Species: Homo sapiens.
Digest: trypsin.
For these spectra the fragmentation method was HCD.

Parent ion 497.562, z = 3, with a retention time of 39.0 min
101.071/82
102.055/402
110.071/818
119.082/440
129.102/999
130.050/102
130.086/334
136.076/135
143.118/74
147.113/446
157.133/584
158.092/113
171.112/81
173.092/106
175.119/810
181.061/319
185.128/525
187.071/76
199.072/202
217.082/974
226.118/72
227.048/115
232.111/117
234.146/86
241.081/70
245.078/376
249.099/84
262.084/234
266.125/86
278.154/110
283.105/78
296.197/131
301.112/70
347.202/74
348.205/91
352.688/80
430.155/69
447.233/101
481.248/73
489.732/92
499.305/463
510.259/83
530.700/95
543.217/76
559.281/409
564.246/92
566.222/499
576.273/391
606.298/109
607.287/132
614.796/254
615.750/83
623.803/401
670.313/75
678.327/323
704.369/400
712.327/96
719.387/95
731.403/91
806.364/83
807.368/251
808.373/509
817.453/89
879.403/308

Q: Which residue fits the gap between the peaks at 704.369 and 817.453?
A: With a residue mass of 113.084, leucine or isoleucine (L/I) matches the gap of 113.084.

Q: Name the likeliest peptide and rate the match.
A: DEEGNEIKESNAR
Confidence: very high

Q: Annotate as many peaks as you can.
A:
175.119	y1 +R
447.233	y4 +SNA
576.273	y5 +E
704.369	y6 +K
352.688	y6^2
817.453	y7 +I
559.281	y10^2 +GNE
623.803	y11^2 +E
245.078	b2 +DE
158.092	y1-NH3
614.796	y11-H2O^2
217.082	a2
283.105	internal EGN-H2O
301.112	internal EGN
430.155	internal EEGN
102.055	imm(E)

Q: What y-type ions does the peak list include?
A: y1, y4, y5, y6, y7, y10 and y11.

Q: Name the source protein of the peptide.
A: RNA polymerase-associated protein LEO1 (LEO1, Q8WVC0), residues 427 to 439.

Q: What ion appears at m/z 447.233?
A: m/z 447.233 is y4: the last 4 residues (SNAR), charge 1+.

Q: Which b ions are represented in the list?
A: b2.